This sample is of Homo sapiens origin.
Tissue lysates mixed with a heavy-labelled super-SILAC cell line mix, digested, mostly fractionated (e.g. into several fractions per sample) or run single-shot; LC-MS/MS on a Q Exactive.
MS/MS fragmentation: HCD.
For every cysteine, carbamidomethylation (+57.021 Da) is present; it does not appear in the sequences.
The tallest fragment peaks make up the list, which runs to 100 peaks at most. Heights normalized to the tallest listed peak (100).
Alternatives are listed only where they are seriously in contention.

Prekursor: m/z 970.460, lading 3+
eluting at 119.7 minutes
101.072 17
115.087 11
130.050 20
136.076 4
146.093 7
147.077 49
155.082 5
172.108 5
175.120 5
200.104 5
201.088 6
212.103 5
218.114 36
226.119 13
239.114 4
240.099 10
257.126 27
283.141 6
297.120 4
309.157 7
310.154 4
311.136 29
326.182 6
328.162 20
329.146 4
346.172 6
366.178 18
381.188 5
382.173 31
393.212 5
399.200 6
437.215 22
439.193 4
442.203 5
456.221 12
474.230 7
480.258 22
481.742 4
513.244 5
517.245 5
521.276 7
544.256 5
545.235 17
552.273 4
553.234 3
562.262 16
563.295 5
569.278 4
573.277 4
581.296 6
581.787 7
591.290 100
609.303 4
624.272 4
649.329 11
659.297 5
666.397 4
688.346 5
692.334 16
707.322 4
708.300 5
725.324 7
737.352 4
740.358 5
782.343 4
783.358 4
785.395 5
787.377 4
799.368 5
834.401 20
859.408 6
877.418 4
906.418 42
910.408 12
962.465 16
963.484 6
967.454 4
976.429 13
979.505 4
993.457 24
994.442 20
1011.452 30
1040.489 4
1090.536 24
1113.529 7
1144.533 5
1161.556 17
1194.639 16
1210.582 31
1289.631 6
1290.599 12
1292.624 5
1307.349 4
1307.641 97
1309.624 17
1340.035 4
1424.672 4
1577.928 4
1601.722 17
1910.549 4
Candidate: QQAAYYGQTPGPGGPQPPPTQQGQQQAQ with an M+1 precursor
Assignment confidence: probable, 90%
PTMs: none; Formula: C125H186N38O43; Calculated mass: 2907.3536 Da; Matched intensity: 60%; Organism: Homo sapiens; Measured neutral mass: 2908.358 Da (M+1 peak); Residues whose order the peaks leave open: P10-Q16, P19-Q21, Q22-Q24
Marked peaks: 1307.641 y12+ | 147.077 y1+ | 218.114 y2+ | 1210.582 y11+ | 382.173 b4-NH3+ | 1011.452 b9+ | 311.136 b3-NH3+ | 257.126 b2+ | 993.457 b9-H2O+ | 437.215 internal-PGGPQ | 130.050 y1-NH3+ | 994.442 b9-NH3+ | 328.162 b3+ | 366.178 internal-PGPGG | 1601.722 b16+ | 101.072 a1+ | 545.235 b5-NH3+ | 562.262 b5+ | 226.119 internal-PQ | 910.408 b8+ | 456.221 y4-H2O+ | 1290.599 y12-NH3+ | 649.329 internal-PPPTQQ | 240.099 b2-NH3+ | 725.324 b6+ | 309.157 internal-PGPG | 474.230 y4+ | 521.276 internal-PPPTQ | 1113.529 y10+ | 283.141 internal-GPQ | 1289.631 y12-H2O+ | 399.200 b4+ | 346.172 y3+ | 201.088 y2-NH3+ | 155.082 internal-PG | 442.203 internal-QQGQ | 708.300 b6-NH3+ | 212.103 internal-GPG | 393.212 internal-PPPT | 381.188 b4-H2O+ | 200.104 y2-H2O+ | 544.256 b5-H2O+ | 329.146 y3-NH3+ | 782.343 b7+ | 609.303 internal-PPTQQG | 136.076 immonium Y | 239.114 b2-H2O+ | 787.377 y7+ | 310.154 b3-H2O+ | 707.322 b6-H2O+